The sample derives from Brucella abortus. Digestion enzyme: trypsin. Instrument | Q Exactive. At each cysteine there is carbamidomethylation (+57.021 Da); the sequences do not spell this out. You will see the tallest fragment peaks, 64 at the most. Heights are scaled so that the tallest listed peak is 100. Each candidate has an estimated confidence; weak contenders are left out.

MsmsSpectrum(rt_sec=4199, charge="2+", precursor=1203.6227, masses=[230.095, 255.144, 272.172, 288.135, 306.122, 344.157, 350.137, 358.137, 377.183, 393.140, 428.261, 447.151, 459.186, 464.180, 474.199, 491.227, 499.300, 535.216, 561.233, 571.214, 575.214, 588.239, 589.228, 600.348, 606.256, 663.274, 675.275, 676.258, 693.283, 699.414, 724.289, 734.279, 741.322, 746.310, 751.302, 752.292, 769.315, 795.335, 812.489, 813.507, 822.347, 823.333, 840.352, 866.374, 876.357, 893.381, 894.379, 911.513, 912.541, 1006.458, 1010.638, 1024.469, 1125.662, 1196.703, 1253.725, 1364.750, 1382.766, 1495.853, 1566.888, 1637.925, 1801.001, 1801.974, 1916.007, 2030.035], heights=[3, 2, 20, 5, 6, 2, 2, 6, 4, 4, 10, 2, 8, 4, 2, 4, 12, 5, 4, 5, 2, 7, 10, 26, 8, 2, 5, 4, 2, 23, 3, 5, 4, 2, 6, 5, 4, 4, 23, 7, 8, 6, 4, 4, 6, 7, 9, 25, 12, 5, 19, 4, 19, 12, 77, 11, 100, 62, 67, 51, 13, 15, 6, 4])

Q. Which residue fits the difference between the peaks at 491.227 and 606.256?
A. Observed 115.029, residue mass 115.027, matched to aspartate (D).

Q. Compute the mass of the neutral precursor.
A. Neutral mass = 2 × (m/z − 1.00728) = 2405.231 Da.

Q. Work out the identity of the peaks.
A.
- 272.172: y2+
- 428.261: y4+
- 499.300: y5+
- 600.348: y6+
- 699.414: y7+
- 1010.638: y10+
- 1125.662: y11+
- 1196.703: y12+
- 1253.725: y13+
- 1382.766: y14+
- 1495.853: y15+
- 1566.888: y16+
- 1637.925: y17+
- 1801.001: y18+
- 1916.007: y19+
- 377.183: b4+
- 491.227: b5+
- 606.256: b6+
- 769.315: b7+
- 840.352: b8+
- 1024.469: b10+
- 255.144: y2-NH3+
- 1364.750: y14-H2O+
- 288.135: b3-H2O+
- 474.199: b5-NH3+
- 588.239: b6-H2O+
- 589.228: b6-NH3+
- 751.302: b7-H2O+
- 752.292: b7-NH3+
- 822.347: b8-H2O+
- 823.333: b8-NH3+
- 893.381: b9-H2O+
- 1006.458: b10-H2O+
- 741.322: a7+
- 344.157: internal TGAN
- 350.137: internal DYA
- 358.137: internal GAND
- 393.140: internal NDY
- 464.180: internal ANDY

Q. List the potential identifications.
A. FTGANDYAAIEGADVVIVTAGVPR
ID confidence: 99%

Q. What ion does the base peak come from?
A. The ion y14+ accounts for m/z 1382.766: the last 14 residues (EGADVVIVTAGVPR), charge 1+.

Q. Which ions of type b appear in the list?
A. b4, b5, b6, b7, b8 and b10.

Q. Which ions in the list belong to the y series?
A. y2, y4, y5, y6, y7, y10, y11, y12, y13, y14, y15, y16, y17, y18 and y19.

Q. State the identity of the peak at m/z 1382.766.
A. m/z: 1382.766 | Ion: y14+ | Description: the last 14 residues (EGADVVIVTAGVPR), charge 1+